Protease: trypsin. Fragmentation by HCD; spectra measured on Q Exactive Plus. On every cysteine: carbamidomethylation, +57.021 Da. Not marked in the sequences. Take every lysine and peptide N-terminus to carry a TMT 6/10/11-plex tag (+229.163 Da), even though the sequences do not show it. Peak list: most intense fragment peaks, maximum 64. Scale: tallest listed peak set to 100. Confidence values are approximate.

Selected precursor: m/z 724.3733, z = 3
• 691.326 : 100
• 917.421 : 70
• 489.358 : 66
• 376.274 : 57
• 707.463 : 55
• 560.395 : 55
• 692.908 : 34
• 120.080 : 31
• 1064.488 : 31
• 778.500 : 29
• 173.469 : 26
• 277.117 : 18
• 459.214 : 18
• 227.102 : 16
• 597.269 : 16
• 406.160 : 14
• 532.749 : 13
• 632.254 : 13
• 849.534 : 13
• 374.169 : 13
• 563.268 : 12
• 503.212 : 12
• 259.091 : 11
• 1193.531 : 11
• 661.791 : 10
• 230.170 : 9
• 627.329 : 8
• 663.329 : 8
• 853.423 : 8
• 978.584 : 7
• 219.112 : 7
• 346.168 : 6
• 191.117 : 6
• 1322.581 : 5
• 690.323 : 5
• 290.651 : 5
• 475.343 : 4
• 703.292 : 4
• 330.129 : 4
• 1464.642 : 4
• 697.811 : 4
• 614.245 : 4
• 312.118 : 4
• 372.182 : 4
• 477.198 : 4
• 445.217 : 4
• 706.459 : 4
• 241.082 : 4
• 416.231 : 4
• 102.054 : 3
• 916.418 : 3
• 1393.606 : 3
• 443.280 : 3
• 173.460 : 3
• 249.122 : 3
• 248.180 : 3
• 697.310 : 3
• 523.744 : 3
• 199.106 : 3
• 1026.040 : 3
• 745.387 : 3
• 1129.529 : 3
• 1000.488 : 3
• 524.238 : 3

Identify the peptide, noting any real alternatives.
GEM[Oxidation]QPEFEEAAFALK
Conf.: 99%

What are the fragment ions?
- 376.274: y1
- 489.358: y2
- 560.395: y3
- 707.463: y4
- 778.500: y5
- 849.534: y6
- 978.584: y7
- 416.231: b2
- 563.268: b3
- 691.326: b4
- 917.421: b6
- 1064.488: b7
- 1193.531: b8
- 1322.581: b9
- 1393.606: b10
- 1464.642: b11
- 627.329: b4-CH4SO
- 853.423: b6-CH4SO
- 1000.488: b7-CH4SO
- 1129.529: b8-CH4SO
- 663.329: a4
- 191.117: internal-AF-CO
- 199.106: internal-PE-CO
- 219.112: internal-AF
- 227.102: internal-PE
- 241.082: internal-EE-H2O
- 249.122: internal-EF-CO
- 259.091: internal-EE
- 277.117: internal-EF
- 312.118: internal-EEA-H2O
- 330.129: internal-EEA
- 374.169: internal-PEF
- 406.160: internal-EFE
- 477.198: internal-FEEA
- 503.212: internal-PEFE
- 632.254: internal-PEFEE
- 703.292: internal-PEFEEA
- 102.054: immonium E
- 120.080: immonium F
- 230.170: tag ion

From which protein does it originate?
Peptidyl-prolyl cis-trans isomerase (CTHT_0021760, G0S3M2, Chaetomium thermophilum), residues 151 to 165.

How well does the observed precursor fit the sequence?
With a calculated m/z of 724.3747, the error comes to -1.9 ppm.